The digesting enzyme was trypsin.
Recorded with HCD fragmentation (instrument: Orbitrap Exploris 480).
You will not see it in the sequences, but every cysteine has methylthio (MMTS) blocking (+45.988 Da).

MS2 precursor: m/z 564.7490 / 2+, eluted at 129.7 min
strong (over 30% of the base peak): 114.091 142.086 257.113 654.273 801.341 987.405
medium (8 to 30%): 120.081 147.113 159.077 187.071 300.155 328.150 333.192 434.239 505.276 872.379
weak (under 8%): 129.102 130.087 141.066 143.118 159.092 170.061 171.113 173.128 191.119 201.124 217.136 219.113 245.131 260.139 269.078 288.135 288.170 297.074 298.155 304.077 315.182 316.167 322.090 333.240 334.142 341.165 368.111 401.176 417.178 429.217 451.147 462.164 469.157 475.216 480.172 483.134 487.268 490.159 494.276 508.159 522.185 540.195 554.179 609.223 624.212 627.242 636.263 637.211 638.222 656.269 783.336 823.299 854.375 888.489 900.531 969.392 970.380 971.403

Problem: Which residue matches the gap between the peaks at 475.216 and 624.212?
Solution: The peaks are 148.996 apart, matching cysteine (C) with methylthio (MMTS) blocking with residue mass 148.997.

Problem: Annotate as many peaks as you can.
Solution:
114.091  a1
120.081  immonium F
129.102  y1-H2O
130.087  y1-NH3
142.086  b1
147.113  y1
159.077  internal DA-CO
159.092  immonium W
187.071  internal DA
191.119  internal AF-CO
219.113  internal AF
257.113  b2
260.139  internal TW-CO
269.078  internal FC-CO
288.135  internal TW
297.074  internal FC
300.155  a3
304.077  internal CAT-H2O
315.182  y2-H2O
316.167  y2-NH3
322.090  internal CAT
328.150  b3
333.192  y2
334.142  internal DAF
368.111  internal AFC
401.176  y6^2
434.239  y3
469.157  internal FCAT
475.216  b4
483.134  internal DAFC
487.268  y4-H2O
505.276  y4
624.212  b5
636.263  y5-H2O
654.273  y5
783.336  y6-H2O
801.341  y6
854.375  y7-H2O
872.379  y7
969.392  y8-H2O
970.380  y8-NH3
987.405  y8

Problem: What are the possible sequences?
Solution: [+42.0106]-VDAFCATWK
ID confidence: 99%